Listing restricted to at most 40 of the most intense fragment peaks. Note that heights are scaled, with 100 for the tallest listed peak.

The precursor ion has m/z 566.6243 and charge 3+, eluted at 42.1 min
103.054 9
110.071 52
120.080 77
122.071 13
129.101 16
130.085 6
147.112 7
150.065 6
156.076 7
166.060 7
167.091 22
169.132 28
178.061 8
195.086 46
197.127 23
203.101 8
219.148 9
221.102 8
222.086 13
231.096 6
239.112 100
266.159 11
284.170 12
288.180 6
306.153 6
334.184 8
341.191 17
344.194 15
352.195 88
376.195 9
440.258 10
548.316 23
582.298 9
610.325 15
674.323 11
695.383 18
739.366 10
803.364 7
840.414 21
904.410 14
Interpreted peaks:
110.071,imm H
120.080,imm F
129.101,y1-H2O+
130.085,y1-NH3+
147.112,y1+
167.091,int GH-CO
169.132,int PV-CO
195.086,int GH
197.127,int PV
203.101,int TE-CO
221.102,b2-H2O+
231.096,int TE
239.112,b2+
266.159,y2-H2O+
284.170,y2+
334.184,b3-H2O+
341.191,y3+
344.194,int PVF
352.195,b3+
440.258,y4+
548.316,b5+
610.325,y6-CH4SO+
674.323,y6+
695.383,b6+
739.366,y7-CH4SO+
803.364,y7+
840.414,y8-CH4SO+
904.410,y8+
What it could be:
  THIPVFVTESM(+15.99)VGHK [confident, 99%]
PTMs: oxidation on M11
Formula: C76H120N20O22S
Cleavages seen: 11 of 14
Source protein: Small ribosomal subunit protein uS19 (rpsS, Q9L0D6)
Protein positions: 56-70
Species: Streptomyces coelicolor
Measured neutral mass: 1696.851 Da

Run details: This sample is of Streptomyces coelicolor A3(2) origin. The study tests whether the antibiotic-responsive transcription factor WblC (WhiB7) changes the protein composition of ribosomes during tetracycline stress in Streptomyces coelicolor. 70S ribosome fractions from untreated wild type, tetracycline-treated wild type and tetracycline-treated ΔwblC cells were compared by label-free quantitative proteomics. The sample: strain: A3(2); material: 70S ribosome fraction; genotype: wblC deletion mutant; treatment: tetracycline; dose: 0.25 µg/ml; time: 2 h. Protein cleavage by trypsin. Peptides were fragmented with HCD and the spectra were recorded on Q Exactive.